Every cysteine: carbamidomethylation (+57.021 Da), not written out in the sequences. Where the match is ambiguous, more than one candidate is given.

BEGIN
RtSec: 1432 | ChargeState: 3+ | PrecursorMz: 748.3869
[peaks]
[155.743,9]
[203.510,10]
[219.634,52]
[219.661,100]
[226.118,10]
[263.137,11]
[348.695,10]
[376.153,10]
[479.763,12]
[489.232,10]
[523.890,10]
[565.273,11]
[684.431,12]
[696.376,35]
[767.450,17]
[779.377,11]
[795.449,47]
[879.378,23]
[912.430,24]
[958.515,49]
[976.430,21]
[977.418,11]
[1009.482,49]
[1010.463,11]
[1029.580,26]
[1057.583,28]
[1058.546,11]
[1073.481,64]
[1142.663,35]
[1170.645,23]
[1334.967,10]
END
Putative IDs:
* GSVRAPQVYVLPPPEEEM(+15.99)TK: 90%
Mods: oxidation on M18 | Formula: C99H159N25O32S | Matched intensity: 56% | Backbone bonds with an ion: 7 of 19 | Neutral mass: 2242.139 Da
Ion assignments:
879.378 y7
976.430 y8
1073.481 y9
696.376 b7
348.695 b7 2+
795.449 b8
958.515 b9
479.763 b9 2+
1057.583 b10
912.430 y8-CH4SO
1009.482 y9-CH4SO
226.118 b3-H2O
767.450 a8
1029.580 a10
263.137 int. VY

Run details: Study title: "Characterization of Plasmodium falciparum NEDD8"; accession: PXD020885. organism=Saccharomyces cerevisiae. Experimental condition: strain: BY4741; material: anti-HA immunoprecipitate of cell lysate; genotype: wild type; treatment: anti-HA immunoprecipitation; medium: YPD; extract: in-gel tryptic digest. Protease for the digest: trypsin. Spectra were acquired by HCD fragmentation; the instrument was Q Exactive HF.